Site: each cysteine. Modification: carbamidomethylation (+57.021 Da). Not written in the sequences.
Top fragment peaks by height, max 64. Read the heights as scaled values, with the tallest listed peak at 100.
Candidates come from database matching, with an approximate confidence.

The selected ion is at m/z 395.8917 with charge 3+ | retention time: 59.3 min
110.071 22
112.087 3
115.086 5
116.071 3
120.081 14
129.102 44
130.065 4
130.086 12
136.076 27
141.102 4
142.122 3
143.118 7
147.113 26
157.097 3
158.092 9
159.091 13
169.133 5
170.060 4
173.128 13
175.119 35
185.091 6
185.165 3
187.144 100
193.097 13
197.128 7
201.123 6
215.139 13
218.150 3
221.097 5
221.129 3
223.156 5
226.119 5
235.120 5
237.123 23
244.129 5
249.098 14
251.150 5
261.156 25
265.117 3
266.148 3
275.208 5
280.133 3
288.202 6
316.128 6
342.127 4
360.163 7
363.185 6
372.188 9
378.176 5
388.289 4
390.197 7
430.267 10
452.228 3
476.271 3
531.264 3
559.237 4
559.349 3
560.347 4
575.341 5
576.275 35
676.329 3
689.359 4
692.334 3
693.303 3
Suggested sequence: SPHIEAYLKK
Match probability: 55%
Other possibilities: TLCRHLEKK at M+1 (5%)
More than one sequence is compatible with the scan.
Neutral mass: 1184.653 Da
Explained peaks for the first candidate:
110.071: imm. H
129.102: y1-H2O
130.086: y1-NH3
136.076: imm. Y
147.113: y1
157.097: a2
185.091: b2
275.208: y2
388.289: y3

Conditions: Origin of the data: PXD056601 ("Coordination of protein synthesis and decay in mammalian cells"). Organism(s): Mus musculus. Cleaved with trypsin. Tandem mass spectra were obtained on Orbitrap Exploris 480 by means of HCD fragmentation.